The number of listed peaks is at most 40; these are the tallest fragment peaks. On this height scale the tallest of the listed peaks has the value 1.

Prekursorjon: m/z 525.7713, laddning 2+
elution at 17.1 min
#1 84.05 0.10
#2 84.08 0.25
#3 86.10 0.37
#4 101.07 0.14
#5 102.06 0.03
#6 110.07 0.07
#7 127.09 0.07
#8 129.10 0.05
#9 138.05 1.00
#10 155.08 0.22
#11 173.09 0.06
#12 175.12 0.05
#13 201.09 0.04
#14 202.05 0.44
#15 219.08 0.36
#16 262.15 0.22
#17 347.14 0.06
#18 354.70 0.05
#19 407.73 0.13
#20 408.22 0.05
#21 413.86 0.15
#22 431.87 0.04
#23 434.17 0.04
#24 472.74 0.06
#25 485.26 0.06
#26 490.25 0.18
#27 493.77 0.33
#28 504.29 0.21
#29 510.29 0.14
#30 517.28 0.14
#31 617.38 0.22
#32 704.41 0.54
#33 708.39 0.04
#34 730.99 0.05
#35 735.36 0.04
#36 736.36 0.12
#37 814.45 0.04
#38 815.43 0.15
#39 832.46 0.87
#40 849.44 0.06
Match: AM[+15.9949]QSLK[+114.0429]SR - 0.99
PTMs: oxidation on M2 and a diglycine remnant of ubiquitin on K6; Elemental formula: C41H75N15O15S; Monoisotopic mass: 1049.5288 Da; Mass error: -0.7 ppm; Share of listed intensity explained: 59%; Bond coverage: 7 of 7; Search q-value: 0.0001; Measured neutral mass: 1049.528 Da; Residues whose order the peaks leave open: none
Peaks accounted for:
84.05  imm Q-NH3
86.10  imm L/I
101.07  imm Q
155.08  b2-CH4SO
175.12  y1
219.08  b2
262.15  y2
347.14  b3
407.73  y6-H2O++
408.22  y6-NH3++
434.17  b4
490.25  y7++
493.77  precursor-CH4SO++
504.29  y3
617.38  y4
704.41  y5
814.45  y6-H2O
815.43  y6-NH3
832.46  y6

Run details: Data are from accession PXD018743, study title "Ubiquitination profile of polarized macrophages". Sampled organism(s): Mus musculus. The study profiles protein ubiquitination in mouse macrophages polarized by different stimuli. Macrophages treated with PBS (control), LPS (pro-inflammatory) or IL-4 (alternative stimulation) were subjected to ubiquitin-remnant (K-ε-GG) peptide enrichment and label-free LC-MS/MS, one run per condition. The sample: material: macrophages; treatment: vehicle (PBS); extract: K-ε-GG ubiquitin remnant peptide enrichment. Enzyme: trypsin. Instrument and fragmentation method: Q Exactive, HCD.